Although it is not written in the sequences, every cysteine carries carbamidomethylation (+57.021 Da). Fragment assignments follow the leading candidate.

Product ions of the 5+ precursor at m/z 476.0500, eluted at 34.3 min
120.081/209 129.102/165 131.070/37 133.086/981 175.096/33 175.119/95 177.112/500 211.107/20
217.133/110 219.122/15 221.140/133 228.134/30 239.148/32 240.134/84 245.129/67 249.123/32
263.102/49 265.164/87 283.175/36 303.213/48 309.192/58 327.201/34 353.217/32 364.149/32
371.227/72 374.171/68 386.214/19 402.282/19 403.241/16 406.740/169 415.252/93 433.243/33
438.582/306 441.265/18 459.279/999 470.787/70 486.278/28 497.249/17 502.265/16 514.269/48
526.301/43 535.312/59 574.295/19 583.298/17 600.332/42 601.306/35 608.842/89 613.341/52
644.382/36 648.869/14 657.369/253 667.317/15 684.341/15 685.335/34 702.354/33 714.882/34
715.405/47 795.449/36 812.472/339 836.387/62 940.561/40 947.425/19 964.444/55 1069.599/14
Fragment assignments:
m/z 120.081: imm. F
m/z 175.119: y1
m/z 211.107: b2-NH3
m/z 228.134: b2
m/z 303.213: y2
m/z 364.149: internal TFD
m/z 374.171: internal PFE
m/z 386.214: internal QRT
m/z 402.282: y3
m/z 406.740: y7++
m/z 438.582: y11+++
m/z 470.787: y8++
m/z 502.265: internal PFEK
m/z 514.269: internal QRTQ
m/z 526.301: y9-H2O++
m/z 535.312: y9++
m/z 600.332: y10-NH3++
m/z 608.842: y10++
m/z 613.341: b5
m/z 644.382: y5
m/z 657.369: y11++
m/z 714.882: y12++
m/z 795.449: y7-NH3
m/z 812.472: y7
m/z 940.561: y8
Peptide candidates:
#1 VQRTQSTFDPFEKPANQVKR [90%]
Precursor mass error: -8.8 ppm
Intensity explained: 34%
Observed mass: 2375.214 Da
Stretches of unproven order: V1-Q2, R3-Q5, S6-F8, P14-A15, N16-Q17

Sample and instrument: Sample origin: Homo sapiens. Protein digestion was performed with trypsin. Which fragmentation method? HCD.